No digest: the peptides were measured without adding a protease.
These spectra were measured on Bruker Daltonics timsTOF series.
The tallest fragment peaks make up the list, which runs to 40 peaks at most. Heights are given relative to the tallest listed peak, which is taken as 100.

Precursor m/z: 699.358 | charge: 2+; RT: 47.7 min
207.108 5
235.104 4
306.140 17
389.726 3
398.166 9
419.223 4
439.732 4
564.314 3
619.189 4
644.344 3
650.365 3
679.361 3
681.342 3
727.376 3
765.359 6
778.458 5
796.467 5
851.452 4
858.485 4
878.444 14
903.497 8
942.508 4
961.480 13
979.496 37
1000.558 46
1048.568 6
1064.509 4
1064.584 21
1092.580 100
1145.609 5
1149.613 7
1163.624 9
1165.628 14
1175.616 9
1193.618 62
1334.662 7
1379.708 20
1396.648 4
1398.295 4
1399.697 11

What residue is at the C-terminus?
Tryptophan (W)

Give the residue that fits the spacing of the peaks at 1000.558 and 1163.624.
Gap of 163.066 observed, consistent with residue mass 163.063 for tyrosine (Y).

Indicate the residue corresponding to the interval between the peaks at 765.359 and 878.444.
The interval measures 113.085 and matches leucine or isoleucine (L/I), residue mass 113.084.

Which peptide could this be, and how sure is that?
SFYPRNITLTW (firm)

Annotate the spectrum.
a2: 207.108
b2: 235.104
y2: 306.140
b3: 398.166
y3: 419.223
b7++: 439.732
b6: 765.359
b7: 878.444
y7: 903.497
b8-H2O: 961.480
b8: 979.496
y8: 1000.558
a9: 1064.584
b9: 1092.580
y9-H2O: 1145.609
y9: 1163.624
a10: 1165.628
b10-H2O: 1175.616
b10: 1193.618

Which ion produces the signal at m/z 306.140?
The ion y2 accounts for m/z 306.140: the last 2 residues (TW), charge 1+.

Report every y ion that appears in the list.
y2, y3, y7, y8 and y9.